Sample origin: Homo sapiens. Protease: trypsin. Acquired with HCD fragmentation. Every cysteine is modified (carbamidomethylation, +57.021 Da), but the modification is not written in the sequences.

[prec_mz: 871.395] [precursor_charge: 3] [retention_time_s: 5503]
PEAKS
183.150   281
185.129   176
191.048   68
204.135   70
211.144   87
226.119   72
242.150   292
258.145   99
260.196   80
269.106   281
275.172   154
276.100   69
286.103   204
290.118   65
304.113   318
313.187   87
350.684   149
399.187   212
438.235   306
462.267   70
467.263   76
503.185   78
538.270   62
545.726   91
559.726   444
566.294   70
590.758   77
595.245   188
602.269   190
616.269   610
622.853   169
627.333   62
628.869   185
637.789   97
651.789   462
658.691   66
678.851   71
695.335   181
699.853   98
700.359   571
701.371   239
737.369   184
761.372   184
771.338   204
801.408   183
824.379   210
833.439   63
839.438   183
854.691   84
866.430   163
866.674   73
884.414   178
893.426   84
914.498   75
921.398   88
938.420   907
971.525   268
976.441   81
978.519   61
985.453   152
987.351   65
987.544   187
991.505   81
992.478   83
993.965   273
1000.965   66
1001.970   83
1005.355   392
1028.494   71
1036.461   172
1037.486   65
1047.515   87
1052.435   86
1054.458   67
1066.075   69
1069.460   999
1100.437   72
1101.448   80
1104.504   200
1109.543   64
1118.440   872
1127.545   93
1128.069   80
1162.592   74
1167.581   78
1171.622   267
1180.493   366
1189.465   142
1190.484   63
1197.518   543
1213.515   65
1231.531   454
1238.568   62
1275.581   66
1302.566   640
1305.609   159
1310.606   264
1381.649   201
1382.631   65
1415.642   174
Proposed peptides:
  EM(ox)AEHEDFLLALQMNEEQYQK [0.99]
Molecular formula: C112H170N28O40S2
Theoretical neutral mass: 2611.1571 Da
Share of listed intensity explained: 51%
Source protein: E3 ubiquitin-protein ligase RNF216 (RNF216, Q9NWF9)
Position in protein: 488-508
Taxon: Homo sapiens
Measured neutral mass: 2611.163 Da
Order not fixed by the main ion series: E1-F8, Q20-K21
Fragment matches: {"LA internal": 185.129, "LQ internal": 242.150, "y2-NH3": 258.145, "y2": 275.172, "ALQ internal": 313.187, "y3": 438.235, "b8^2": 503.185, "b9^2": 559.726, "y4": 566.294, "b10^2": 616.269, "b11^2": 651.789, "y5": 695.335, "y6": 824.379, "y7-NH3": 921.398, "y7": 938.420, "b8-H2O": 987.351, "b8": 1005.355, "y8-NH3": 1052.435, "y8": 1069.460, "b9-H2O": 1100.437, "b9-H2O 13C": 1101.448, "b9": 1118.440, "y9-NH3": 1180.493, "y9": 1197.518, "b10-H2O": 1213.515, "b10": 1231.531, "b11-CH4SO": 1238.568, "b11": 1302.566, "y10": 1310.606, "y11": 1381.649, "b12": 1415.642}